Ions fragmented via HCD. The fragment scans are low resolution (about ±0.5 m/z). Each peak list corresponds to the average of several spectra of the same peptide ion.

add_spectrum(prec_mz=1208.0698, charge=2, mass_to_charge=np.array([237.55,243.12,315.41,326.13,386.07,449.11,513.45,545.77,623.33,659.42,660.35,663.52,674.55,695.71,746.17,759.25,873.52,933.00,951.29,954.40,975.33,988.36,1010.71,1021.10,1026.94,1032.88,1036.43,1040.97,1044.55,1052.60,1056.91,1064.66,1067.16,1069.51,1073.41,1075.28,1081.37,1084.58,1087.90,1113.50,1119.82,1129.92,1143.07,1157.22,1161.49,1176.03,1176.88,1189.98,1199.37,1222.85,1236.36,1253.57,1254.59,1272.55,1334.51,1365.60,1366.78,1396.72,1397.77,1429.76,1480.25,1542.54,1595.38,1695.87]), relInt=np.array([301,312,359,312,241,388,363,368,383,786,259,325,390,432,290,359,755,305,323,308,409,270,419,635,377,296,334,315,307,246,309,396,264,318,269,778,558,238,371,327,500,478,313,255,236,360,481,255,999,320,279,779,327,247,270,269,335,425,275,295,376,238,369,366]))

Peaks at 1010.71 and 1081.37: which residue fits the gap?
The residue mass of alanine (A) is 71.04, which matches the gap of 70.66.

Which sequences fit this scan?
LEYQWTNNIGDAHTIGTRPDN
Confidence: firm, 99%

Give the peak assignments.
b2 = 243.12, y6 = 659.42, y6 isotope = 660.35, y8 = 873.52, y9 = 1010.71, y10 = 1081.37, b19^2 = 1084.58, precursor-18^2 = 1199.37, y12 = 1253.57, y12 isotope = 1254.59, b11 = 1334.51, y13 = 1366.78, b13 = 1542.54, y16 = 1695.87

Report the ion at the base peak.
The signal at m/z 1199.37 corresponds to precursor-18^2, namely the whole peptide after loss of water.

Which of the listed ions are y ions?
y6, y8, y9, y10, y12, y13 and y16.

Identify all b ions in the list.
b2, b11, b13 and b19.

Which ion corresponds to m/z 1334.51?
The annotation at m/z 1334.51 is b11, which stands for the first 11 residues (LEYQWTNNIGD), charge 1+.